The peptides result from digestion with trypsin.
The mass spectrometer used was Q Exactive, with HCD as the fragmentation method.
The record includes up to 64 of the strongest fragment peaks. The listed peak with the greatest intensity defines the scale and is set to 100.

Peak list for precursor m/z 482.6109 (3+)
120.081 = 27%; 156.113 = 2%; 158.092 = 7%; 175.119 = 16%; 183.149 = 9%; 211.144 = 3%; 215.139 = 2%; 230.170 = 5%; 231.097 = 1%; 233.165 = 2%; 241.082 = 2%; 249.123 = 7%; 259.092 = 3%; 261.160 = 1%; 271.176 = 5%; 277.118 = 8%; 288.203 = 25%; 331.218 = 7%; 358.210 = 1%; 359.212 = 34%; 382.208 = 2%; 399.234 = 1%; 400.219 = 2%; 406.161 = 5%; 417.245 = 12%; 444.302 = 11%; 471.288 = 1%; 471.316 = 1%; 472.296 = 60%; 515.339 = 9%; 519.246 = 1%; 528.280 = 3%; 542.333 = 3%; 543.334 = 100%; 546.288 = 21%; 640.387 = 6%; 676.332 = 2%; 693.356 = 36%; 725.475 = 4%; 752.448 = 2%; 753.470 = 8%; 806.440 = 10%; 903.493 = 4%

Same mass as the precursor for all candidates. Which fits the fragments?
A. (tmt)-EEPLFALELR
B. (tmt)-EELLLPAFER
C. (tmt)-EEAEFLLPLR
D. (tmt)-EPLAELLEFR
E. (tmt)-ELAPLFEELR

Best fit: E

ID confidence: firm, 99%
Peak assignments: 543.334 = b3+, 472.296 = b2+, 693.356 = y5+, 359.212 = b1+, 120.081 = imm(F), 288.203 = y2+, 546.288 = y4+, 175.119 = y1+, 417.245 = y3+, 444.302 = a2+, 806.440 = y6+, 515.339 = a3+, 183.149 = int. PL-CO, 277.118 = int. FE, 753.470 = b5+, 158.092 = y1-NH3+, 249.123 = int. FE-CO, 331.218 = a1+, 640.387 = b4+, 230.170 = tag ion, 271.176 = y2-NH3+, 406.161 = int. FEE, 903.493 = y7+, 725.475 = a5+, 259.092 = int. EE, 528.280 = y4-H2O+, 211.144 = int. PL, 233.165 = int. LF-CO, 676.332 = y5-NH3+, 241.082 = int. EE-H2O, 400.219 = y3-NH3+, 399.234 = y3-H2O+, 231.097 = int. EE-CO, 261.160 = int. LF, 519.246 = int. LFEE, 358.210 = int. PLF